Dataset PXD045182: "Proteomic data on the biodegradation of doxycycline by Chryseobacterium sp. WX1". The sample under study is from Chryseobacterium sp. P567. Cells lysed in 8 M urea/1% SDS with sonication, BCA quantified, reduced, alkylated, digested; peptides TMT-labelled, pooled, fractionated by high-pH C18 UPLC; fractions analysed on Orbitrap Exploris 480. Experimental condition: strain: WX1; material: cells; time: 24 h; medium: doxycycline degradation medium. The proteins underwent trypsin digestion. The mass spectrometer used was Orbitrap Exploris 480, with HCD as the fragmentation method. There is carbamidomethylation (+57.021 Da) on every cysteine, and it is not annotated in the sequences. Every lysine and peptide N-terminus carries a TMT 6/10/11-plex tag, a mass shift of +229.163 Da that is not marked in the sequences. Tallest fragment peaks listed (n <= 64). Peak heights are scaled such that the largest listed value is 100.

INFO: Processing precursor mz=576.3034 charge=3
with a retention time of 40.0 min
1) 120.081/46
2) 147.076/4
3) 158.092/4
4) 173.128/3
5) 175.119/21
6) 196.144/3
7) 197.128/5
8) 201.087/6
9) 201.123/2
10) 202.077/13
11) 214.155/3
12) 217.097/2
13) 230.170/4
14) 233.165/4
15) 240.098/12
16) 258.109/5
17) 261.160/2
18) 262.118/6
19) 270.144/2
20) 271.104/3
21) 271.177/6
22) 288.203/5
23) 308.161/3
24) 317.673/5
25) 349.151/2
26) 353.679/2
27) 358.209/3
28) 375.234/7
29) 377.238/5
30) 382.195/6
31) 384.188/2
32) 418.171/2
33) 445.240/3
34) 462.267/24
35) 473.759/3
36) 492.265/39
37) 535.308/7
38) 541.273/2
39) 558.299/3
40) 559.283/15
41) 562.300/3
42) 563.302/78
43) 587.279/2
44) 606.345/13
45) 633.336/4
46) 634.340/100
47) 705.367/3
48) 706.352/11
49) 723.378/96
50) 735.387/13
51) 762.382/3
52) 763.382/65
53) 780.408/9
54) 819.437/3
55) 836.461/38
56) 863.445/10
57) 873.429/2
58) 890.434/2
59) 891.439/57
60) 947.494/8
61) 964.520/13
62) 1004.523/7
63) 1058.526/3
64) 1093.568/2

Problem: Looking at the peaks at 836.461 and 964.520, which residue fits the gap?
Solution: Between the peaks lies a gap of 128.059, matching glutamine (Q), for which the residue mass is 128.059.

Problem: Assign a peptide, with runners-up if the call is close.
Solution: FDAAEQLFNSSIR
Confidence in the match: near certain

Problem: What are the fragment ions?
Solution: 634.340 b4; 723.378 y6; 563.302 b3; 763.382 b5; 891.439 b6; 120.081 F immonium; 492.265 b2; 836.461 y7; 462.267 y4; 175.119 y1; 559.283 y5-NH3; 735.387 a5; 606.345 a4; 964.520 y8; 240.098 EQ-H2O internal; 706.352 y6-NH3; 863.445 a6; 947.494 y8-NH3; 535.308 a3; 375.234 y3; 1004.523 b7; 271.177 y2-NH3; 262.118 FN internal; 201.087 AE internal; 258.109 EQ internal; 377.238 b1; 288.203 y2; 233.165 LF-CO internal; 230.170 cleaved tag; 158.092 y1-NH3; 705.367 y6-H2O; 558.299 y5-H2O; 473.759 y8-H2O++; 358.209 y3-NH3; 819.437 y7-NH3; 445.240 y4-NH3; 173.128 SI-CO internal; 1093.568 y9; 349.151 FNS internal; 201.123 SI internal; 873.429 b6-H2O; 353.679 y6-NH3++; 261.160 LF internal

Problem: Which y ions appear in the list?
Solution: y1, y2, y3, y4, y6, y7, y8 and y9.

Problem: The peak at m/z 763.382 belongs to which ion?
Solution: m/z 763.382 represents b5, namely the first 5 residues (FDAAE), charge 1+.